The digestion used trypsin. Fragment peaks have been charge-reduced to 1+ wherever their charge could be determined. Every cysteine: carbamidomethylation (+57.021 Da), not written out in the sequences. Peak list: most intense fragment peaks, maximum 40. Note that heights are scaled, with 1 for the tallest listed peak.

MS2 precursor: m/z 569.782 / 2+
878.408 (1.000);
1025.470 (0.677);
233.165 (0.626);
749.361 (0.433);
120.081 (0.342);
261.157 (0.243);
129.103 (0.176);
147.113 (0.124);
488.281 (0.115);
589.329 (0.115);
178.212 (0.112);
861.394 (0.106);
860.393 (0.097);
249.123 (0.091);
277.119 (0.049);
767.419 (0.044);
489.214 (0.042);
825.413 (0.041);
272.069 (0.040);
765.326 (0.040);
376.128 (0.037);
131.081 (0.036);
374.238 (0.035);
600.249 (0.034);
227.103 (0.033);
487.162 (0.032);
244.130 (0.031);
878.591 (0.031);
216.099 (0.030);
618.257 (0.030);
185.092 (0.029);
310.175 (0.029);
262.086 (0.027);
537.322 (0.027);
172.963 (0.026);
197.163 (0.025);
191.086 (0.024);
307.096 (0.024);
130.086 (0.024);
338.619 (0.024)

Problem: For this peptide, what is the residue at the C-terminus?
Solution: Residue: lysine (K).

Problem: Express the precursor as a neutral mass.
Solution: Computed: 1137.549 Da. Method: (m/z − 1.00728) × 2.

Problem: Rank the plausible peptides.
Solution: IFECTNLNK
Chance of being right: 99%

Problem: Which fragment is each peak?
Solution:
147.113 y1
374.238 y3
488.281 y4
589.329 y5
749.361 y6
1025.470 y8
261.157 b2
765.326 b6
878.408 b7
129.103 y1-18
130.086 y1-17
244.130 y2-17
860.393 b7-18
233.165 a2
216.099 int. TN
249.123 int. FE-28
262.086 int. CT
277.119 int. FE
376.128 int. CTN
489.214 int. CTNL
120.081 immonium F
861.394 b7-18+i

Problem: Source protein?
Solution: Protein lava lamp-like (LOC113508037, A0A7E5X0V2, Trichoplusia ni), residues 2624 to 2632.